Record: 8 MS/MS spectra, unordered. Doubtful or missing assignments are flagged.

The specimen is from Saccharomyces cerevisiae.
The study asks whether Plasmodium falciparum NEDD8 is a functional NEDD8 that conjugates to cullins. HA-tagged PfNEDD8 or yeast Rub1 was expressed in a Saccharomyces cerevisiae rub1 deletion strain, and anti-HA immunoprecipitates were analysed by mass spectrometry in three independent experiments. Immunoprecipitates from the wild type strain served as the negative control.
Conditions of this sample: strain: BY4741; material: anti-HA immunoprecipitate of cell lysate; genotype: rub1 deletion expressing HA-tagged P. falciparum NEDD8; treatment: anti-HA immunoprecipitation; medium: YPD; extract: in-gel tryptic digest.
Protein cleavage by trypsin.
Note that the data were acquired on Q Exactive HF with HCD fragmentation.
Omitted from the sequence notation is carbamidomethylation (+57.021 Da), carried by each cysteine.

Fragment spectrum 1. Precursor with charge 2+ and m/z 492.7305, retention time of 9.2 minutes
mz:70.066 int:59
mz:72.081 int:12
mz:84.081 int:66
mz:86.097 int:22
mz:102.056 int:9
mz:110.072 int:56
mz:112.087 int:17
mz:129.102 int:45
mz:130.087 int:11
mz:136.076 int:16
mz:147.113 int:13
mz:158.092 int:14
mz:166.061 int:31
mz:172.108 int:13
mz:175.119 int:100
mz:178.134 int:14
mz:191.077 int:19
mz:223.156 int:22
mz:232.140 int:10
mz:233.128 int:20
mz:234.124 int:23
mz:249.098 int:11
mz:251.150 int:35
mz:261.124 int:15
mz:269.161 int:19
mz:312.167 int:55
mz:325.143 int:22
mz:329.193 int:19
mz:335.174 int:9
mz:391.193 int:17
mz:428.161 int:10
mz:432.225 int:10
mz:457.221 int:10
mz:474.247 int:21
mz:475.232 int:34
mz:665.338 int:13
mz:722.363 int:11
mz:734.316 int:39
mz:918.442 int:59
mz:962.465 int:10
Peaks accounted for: 175.119 y1 | 391.193 y3 | 734.316 y6 | 251.150 b2 | 158.092 y1-NH3 | 223.156 a2 | 70.066 imm P | 86.097 imm L/I | 102.056 imm E | 110.072 imm H | 112.087 imm R-NH3
Putative IDs:
1. LHPMDSER, 90%
Mods: none; Stretches of unproven order: L1-H2, P3-D5, S6-E7

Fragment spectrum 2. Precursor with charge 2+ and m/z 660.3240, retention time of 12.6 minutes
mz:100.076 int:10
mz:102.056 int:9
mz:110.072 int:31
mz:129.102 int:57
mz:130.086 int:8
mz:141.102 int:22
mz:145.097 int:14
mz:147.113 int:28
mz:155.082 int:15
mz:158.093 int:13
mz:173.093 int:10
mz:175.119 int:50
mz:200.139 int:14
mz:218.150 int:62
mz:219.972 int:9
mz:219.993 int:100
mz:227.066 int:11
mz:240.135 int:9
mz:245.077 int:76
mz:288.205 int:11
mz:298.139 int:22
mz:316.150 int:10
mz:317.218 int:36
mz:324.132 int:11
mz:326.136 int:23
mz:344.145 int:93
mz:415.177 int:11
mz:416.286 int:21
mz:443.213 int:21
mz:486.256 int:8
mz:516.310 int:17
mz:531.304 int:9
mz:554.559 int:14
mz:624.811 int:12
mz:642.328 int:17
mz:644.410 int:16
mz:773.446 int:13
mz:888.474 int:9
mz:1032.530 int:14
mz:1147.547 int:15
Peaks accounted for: 175.119 y1 | 288.205 y2 | 516.310 y4 | 644.410 y5 | 773.446 y6 | 888.474 y7 | 1032.530 y9 | 1147.547 y10 | 624.811 y11²⁺ | 173.093 b2 | 158.093 y1-NH3 | 155.082 b2-H2O | 145.097 a2 | 486.256 internal-EKEV | 102.056 imm E
Putative IDs:
1. ATDGSDEKEVLR, 99%
Mods: none; Stretches of unproven order: G4-S5, E9-V10

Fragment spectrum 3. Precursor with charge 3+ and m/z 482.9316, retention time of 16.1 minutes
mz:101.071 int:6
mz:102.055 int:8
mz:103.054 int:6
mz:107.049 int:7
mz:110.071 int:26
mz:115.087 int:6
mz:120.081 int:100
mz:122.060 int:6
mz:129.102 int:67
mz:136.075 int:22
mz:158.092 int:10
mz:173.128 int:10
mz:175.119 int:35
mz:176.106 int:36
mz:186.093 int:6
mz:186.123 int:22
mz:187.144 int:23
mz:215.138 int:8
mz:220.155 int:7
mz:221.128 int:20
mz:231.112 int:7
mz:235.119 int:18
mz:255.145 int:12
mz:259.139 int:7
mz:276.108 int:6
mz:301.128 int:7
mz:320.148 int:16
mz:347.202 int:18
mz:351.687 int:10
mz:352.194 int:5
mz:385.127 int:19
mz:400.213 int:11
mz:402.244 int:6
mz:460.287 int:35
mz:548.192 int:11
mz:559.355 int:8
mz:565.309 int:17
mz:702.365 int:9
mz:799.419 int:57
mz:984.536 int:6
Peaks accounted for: 175.119 y1 | 402.244 y3 | 565.309 y4 | 702.365 y5 | 351.687 y5²⁺ | 799.419 y6 | 400.213 y6²⁺ | 984.536 y8 | 158.092 y1-NH3 | 231.112 b2-H2O | 221.128 a2 | 186.123 internal-GK | 187.144 internal-TL-CO | 215.138 internal-TL | 235.119 internal-PH | 301.128 internal-HY | 101.071 imm Q | 110.071 imm H | 120.081 imm F | 136.075 imm Y
Putative IDs:
1. FTLTGKPHYVQR, 99%
Mods: none; Stretches of unproven order: F1-T4, G5-K6, V10-Q11

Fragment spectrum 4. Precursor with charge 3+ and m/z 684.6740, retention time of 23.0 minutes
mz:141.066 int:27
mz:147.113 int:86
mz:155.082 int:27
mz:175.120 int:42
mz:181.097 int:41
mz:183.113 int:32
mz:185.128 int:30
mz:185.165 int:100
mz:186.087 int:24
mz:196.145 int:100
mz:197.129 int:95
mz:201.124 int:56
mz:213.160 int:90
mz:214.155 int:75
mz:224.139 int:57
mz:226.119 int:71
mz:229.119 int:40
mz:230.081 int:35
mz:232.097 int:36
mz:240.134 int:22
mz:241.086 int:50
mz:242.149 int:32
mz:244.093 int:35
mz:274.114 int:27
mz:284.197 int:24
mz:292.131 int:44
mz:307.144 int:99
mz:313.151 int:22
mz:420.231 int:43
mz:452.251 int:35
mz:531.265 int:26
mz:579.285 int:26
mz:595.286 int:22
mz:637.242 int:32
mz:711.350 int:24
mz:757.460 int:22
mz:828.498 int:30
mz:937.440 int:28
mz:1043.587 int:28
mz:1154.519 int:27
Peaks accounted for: 147.113 y1 | 307.144 y2 | 420.231 y3 | 711.350 y5 | 1154.519 y9 | 242.149 b2 | 531.265 y4-NH3 | 224.139 b2-H2O | 452.251 b4-H2O | 214.155 a2
Putative IDs:
1. QLLDSNKVEADQYQLCK, 90%
Mods: only the fixed ones; Stretches of unproven order: Q1-L2, L3-V8, E9-Q12, Y13-Q14

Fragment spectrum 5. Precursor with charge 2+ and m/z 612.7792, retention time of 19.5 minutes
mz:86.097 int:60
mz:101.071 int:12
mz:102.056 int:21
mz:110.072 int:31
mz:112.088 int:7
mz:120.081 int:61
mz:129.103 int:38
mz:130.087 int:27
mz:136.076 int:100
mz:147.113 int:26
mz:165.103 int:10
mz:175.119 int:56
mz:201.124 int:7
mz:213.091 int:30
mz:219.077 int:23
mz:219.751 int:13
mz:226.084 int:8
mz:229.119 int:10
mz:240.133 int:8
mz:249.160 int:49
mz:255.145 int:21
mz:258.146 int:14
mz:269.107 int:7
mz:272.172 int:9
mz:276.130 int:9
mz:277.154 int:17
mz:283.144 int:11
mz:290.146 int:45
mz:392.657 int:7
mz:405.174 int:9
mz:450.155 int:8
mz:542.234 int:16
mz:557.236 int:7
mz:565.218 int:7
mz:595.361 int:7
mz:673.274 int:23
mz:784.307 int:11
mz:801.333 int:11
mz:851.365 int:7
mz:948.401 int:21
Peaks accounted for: 175.119 y1 | 290.146 y2 | 405.174 y3 | 542.234 y4 | 673.274 y5 | 801.333 y6 | 948.401 y7 | 277.154 b2 | 784.307 y6-NH3 | 392.657 y6-NH3²⁺ | 249.160 a2 | 269.107 internal-MH | 86.097 imm L/I | 101.071 imm Q | 110.072 imm H | 112.088 imm R-NH3 | 120.081 imm F | 136.076 imm Y
Putative IDs:
1. LYFQMHDDR, 99%
Mods: none; Stretches of unproven order: L1-Y2

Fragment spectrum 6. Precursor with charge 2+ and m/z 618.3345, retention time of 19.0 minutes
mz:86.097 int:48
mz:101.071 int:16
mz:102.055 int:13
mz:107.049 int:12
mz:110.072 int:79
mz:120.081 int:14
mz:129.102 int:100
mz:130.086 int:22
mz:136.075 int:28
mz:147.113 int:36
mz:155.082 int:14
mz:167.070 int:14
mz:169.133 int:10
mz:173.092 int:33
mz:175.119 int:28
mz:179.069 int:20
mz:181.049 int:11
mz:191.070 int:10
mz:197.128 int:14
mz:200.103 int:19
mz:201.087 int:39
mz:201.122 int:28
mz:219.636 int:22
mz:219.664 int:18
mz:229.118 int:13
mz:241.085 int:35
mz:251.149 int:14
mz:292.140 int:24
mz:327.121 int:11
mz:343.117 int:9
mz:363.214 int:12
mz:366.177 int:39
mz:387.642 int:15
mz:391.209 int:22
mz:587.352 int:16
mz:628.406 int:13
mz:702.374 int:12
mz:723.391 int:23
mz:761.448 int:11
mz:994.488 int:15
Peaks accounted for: 147.113 y1 | 723.391 y6 | 201.087 b2 | 129.102 y1-H2O | 130.086 y1-NH3 | 173.092 a2 | 292.140 internal-PGH | 391.209 internal-PGHV | 86.097 imm L/I | 101.071 imm Q | 102.055 imm E | 110.072 imm H
Putative IDs:
1. AEAQLPGHVWK, 65%
2. TAPKSDNVYLK, 5%

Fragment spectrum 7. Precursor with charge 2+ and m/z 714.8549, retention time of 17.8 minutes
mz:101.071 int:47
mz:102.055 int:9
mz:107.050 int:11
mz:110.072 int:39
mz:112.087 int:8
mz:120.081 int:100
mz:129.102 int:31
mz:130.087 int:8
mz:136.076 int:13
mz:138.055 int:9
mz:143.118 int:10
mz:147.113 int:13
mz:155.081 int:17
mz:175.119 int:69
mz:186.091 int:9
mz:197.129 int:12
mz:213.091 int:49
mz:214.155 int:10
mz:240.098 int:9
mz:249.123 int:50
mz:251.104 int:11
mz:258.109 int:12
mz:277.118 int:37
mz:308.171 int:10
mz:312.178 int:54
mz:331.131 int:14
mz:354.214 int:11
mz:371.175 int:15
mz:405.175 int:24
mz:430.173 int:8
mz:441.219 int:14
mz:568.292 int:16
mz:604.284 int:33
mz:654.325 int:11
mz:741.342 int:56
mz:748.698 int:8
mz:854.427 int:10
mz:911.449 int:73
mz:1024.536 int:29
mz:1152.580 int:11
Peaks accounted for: 175.119 y1 | 312.178 y2 | 441.219 y3 | 604.284 y4 | 741.342 y5 | 371.175 y5²⁺ | 854.427 y6 | 911.449 y7 | 1024.536 y8 | 1152.580 y9 | 277.118 b2 | 405.175 b3 | 249.123 a2 | 240.098 internal-EQ-H2O | 258.109 internal-EQ | 308.171 internal-GIH | 430.173 internal-HYE | 101.071 imm Q | 102.055 imm E | 110.072 imm H | 112.087 imm R-NH3 | 120.081 imm F | 136.076 imm Y
Putative IDs:
1. FEQLGIHYEHR, 99%
Mods: none; Stretches of unproven order: F1-E2

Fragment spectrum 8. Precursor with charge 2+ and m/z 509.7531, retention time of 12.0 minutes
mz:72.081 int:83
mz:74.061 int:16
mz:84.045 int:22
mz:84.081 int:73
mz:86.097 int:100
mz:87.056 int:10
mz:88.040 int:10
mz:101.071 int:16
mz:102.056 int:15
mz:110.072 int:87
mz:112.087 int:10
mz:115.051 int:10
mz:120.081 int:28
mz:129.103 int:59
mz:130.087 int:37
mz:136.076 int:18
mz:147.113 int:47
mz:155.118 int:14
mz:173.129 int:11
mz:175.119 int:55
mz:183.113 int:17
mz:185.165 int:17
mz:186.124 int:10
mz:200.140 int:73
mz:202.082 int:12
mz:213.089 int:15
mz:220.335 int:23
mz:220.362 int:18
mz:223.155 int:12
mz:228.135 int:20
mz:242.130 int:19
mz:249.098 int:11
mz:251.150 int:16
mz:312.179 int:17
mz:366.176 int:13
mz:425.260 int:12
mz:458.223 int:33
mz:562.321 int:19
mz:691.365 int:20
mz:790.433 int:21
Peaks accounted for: 147.113 y1 | 202.082 b2 | 129.103 y1-H2O | 130.087 y1-NH3 | 84.045 imm E-H2O | 84.081 imm K-NH3 | 86.097 imm L/I | 87.056 imm N | 102.056 imm E | 110.072 imm H | 120.081 imm F
Putative IDs:
1. SNESHLGFK, 90%
Mods: none; Stretches of unproven order: S1-N2, E3-F8